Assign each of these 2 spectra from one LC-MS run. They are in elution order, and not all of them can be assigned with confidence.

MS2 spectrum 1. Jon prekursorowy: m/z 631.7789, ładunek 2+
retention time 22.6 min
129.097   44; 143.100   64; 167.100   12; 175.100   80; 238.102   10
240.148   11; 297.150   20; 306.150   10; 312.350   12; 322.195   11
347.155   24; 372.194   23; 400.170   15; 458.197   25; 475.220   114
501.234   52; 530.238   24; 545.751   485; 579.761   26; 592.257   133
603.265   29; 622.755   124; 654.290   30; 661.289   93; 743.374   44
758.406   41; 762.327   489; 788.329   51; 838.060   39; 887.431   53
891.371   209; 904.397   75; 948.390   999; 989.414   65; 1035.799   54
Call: no peptide assigned

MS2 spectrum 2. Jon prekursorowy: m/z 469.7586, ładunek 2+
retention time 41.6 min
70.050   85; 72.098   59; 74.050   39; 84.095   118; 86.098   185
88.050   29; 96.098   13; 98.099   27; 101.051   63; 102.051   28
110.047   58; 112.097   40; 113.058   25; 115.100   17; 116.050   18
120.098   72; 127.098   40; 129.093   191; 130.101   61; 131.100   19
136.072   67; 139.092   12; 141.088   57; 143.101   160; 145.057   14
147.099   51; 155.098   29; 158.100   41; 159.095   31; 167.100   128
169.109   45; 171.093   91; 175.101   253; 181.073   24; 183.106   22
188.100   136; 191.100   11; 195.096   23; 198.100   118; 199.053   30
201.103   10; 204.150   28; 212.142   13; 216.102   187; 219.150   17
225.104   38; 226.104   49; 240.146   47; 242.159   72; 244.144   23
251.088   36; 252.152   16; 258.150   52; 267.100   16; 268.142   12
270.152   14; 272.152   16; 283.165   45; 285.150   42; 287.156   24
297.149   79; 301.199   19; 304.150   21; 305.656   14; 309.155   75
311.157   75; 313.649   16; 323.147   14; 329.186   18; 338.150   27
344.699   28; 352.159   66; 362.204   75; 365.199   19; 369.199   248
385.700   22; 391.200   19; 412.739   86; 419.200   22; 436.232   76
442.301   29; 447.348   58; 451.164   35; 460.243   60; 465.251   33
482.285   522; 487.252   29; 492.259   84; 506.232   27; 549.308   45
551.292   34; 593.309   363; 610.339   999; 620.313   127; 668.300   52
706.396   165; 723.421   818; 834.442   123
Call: NTLQLH[+57.0215]R
Confidence: tentative
Next best: none in contention
Matched peaks: 369.199 (y2), 482.285 (y3), 610.339 (y4), 723.421 (y5), 412.739 (y6(2+)), 216.102 (b2), 329.186 (b3), 465.251 (y3-17), 593.309 (y4-17), 706.396 (y5-17), 188.100 (a2), 436.232 (QLH[+57.0215] internal), 86.098 (imm L/I)

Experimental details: This sample is of Homo sapiens origin. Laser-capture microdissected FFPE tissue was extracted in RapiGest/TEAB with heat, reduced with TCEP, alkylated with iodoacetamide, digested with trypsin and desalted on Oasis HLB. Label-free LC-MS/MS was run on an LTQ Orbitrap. The sample: material: skin tissue, formalin-fixed paraffin-embedded, laser-capture microdissected; clinical group: cutaneous squamous cell carcinoma tumor. Digest: trypsin. Mass spectrometer used: LTQ Orbitrap.